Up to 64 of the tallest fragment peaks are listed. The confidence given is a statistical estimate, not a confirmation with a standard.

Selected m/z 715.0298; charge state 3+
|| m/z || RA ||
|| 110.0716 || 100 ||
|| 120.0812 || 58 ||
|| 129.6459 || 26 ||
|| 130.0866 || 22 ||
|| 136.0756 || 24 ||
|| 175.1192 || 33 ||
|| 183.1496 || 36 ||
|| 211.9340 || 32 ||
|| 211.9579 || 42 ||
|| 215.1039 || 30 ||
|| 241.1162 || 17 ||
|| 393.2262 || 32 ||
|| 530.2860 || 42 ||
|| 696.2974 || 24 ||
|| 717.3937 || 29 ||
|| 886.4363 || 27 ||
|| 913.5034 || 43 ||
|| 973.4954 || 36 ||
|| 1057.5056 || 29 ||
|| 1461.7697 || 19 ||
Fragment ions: y1 = 175.1192, y3 = 393.2262, y4 = 530.2860, y8 = 973.4954, b2 = 215.1039, b10 = 1057.5056, immonium H = 110.0716, immonium F = 120.0812, immonium Y = 136.0756
Putative peptide: VDAIHPGYGFLSENIHFAR
Confidence: strong, 90%
Alternative assignments: none close
Mods: none; Explained intensity: 55%; Protein: Pyruvate carboxylase (pyc, Q9KWU4); Protein positions: 80-98; Residues whose order the peaks leave open: V1-D2, A3-F10, S12-I15, F17-A18

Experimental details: Organism(s): Bacillus subtilis subsp. subtilis str. 168. Digestion protease: trypsin. Instrument: Q Exactive.